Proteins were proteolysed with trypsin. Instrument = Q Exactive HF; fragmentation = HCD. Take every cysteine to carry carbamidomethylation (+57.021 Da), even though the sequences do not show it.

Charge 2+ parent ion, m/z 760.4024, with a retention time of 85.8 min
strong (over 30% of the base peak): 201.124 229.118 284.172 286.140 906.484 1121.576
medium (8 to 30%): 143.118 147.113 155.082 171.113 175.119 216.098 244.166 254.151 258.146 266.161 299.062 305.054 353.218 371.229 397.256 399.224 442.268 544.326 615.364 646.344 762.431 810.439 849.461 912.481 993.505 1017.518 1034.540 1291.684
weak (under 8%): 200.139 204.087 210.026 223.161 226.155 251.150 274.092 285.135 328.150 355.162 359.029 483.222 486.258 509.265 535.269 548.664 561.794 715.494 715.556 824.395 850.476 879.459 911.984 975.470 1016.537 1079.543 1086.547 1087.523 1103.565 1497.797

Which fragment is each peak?
* 147.113 = y1+ +K
* 284.172 = y2+ +H
* 397.256 = y3+ +I
* 544.326 = y4+ +F
* 615.364 = y5+ +A
* 762.431 = y6+ +F
* 849.461 = y7+ +S
* 906.484 = y8+ +G
* 1034.540 = y9+ +Q
* 1121.576 = y10+ +S
* 1291.684 = y12+ +GL
* 646.344 = y12++
* 229.118 = b2+ +DL
* 286.140 = b3+ +G
* 399.224 = b4+ +L
* 486.258 = b5+ +S
* 266.161 = y2-H2O+
* 1016.537 = y9-H2O+
* 1017.518 = y9-NH3+
* 509.265 = y9-NH3++
* 1103.565 = y10-H2O+
* 201.124 = a2+
* 258.146 = a3+
* 371.229 = a4+
* 143.118 = internal-LG-CO
* 171.113 = internal-LG
* 216.098 = internal-SQ
* 251.150 = internal-IH

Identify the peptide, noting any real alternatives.
DLGLSQGSFAFIHK (confidence 0.99)

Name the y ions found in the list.
y1, y2, y3, y4, y5, y6, y7, y8, y9, y10 and y12.

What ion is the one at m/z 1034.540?
m/z 1034.540 represents y9+, namely the last 9 residues (QGSFAFIHK), charge 1+.

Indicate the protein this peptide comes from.
Protein Z-dependent protease inhibitor (Serpina10, Q8R121), residues 161 to 174.

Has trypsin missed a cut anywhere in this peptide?
No, none.